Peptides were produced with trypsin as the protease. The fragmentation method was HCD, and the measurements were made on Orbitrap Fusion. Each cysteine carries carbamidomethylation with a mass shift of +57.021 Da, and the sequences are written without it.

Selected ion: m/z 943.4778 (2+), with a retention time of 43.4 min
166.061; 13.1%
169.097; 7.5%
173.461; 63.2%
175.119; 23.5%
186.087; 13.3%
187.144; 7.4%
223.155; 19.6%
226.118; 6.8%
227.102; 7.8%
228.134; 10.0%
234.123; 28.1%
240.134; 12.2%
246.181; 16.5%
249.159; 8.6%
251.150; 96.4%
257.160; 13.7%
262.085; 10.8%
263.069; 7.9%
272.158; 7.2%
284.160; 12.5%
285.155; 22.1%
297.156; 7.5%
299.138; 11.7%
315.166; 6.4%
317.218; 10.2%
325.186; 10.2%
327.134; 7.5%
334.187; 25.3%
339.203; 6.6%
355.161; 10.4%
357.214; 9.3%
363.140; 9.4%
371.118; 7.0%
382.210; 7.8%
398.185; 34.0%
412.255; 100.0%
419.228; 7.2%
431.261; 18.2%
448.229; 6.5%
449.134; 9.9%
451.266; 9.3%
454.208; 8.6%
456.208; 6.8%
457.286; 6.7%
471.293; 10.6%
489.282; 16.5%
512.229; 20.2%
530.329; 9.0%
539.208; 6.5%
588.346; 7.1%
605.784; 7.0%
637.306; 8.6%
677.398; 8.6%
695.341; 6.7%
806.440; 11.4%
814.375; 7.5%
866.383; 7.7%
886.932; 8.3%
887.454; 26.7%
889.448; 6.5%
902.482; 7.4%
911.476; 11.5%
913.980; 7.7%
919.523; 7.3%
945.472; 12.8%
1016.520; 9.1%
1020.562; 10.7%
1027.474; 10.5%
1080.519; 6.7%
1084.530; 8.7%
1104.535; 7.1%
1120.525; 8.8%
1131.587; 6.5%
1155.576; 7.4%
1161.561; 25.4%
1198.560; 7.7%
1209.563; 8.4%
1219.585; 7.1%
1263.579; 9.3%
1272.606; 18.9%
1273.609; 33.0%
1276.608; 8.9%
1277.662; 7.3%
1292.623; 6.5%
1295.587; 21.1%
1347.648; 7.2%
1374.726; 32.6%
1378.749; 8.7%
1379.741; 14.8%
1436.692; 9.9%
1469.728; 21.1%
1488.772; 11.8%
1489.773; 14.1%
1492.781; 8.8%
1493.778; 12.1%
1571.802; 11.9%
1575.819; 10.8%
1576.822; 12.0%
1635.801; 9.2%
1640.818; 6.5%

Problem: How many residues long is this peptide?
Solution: It has 16 residues.

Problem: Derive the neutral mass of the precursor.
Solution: Taking the proton mass 1.00728 off the m/z and then multiplying by 2 gives 1884.941 Da.

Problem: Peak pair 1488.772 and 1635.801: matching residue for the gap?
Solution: The residue matching the gap of 147.029 is methionine (M) with oxidation, residue mass 147.035.

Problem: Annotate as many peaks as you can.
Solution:
223.155  a2
246.181  y2
251.150  b2
285.155  int. VNA
317.218  y3
334.187  b3-CH4SO
355.161  int. PEQ
398.185  b3
431.261  y4
448.229  b4-CH4SO
456.208  int. PEQT
512.229  b4
530.329  y5
677.398  y6
806.440  y7
866.383  b7
886.932  y15++
911.476  prec-CH4SO++
919.523  y8
1016.520  b9-CH4SO
1020.562  y9
1080.519  b9
1209.563  b10
1277.662  y11
1292.623  b11-CH4SO
1374.726  y12
1488.772  y13
1489.773  y13 isotope
1571.802  y14-CH4SO
1635.801  y14

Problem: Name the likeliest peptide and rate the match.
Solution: LHM(ox)NPEQTIEFVNAVK
How sure: 0.99
Runners-up: nothing close

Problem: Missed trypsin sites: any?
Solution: No site was missed.